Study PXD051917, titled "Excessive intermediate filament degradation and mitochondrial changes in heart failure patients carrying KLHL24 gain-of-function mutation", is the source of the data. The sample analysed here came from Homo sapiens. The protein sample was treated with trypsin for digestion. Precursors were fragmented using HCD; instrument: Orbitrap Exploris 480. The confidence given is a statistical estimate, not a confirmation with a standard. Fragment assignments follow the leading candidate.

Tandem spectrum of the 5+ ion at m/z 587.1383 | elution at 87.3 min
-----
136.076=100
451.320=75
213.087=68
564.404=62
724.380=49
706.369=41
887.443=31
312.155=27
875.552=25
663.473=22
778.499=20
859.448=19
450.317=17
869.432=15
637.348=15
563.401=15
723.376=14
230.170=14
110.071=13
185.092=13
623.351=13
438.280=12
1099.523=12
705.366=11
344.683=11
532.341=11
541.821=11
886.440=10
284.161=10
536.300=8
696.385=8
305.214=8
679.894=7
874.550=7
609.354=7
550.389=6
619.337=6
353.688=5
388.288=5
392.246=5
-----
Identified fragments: y1 +K[TMTpro] 451.320, y2 +V 550.389, y3 +I 663.473, b4²⁺ 541.821, b5²⁺ +Y 623.351, b6²⁺ +L 679.894, imm. H 110.071, imm. Y 136.076, cleaved tag 305.214
Possible peptides:
* [TMTpro]-TK[TMTpro]DEYLINSQTTEHIVK[TMTpro] (confidence 0.90)
Modified residues: a TMTpro tag on the N-terminus, a TMTpro tag on K2 and a TMTpro tag on K17; Molecular formula: C112[13C]21H218N26[15N]6O40; Explained intensity: 31%; Neutral mass: 2930.655 Da; Residues the ladder does not order: T1-E4, I7-H14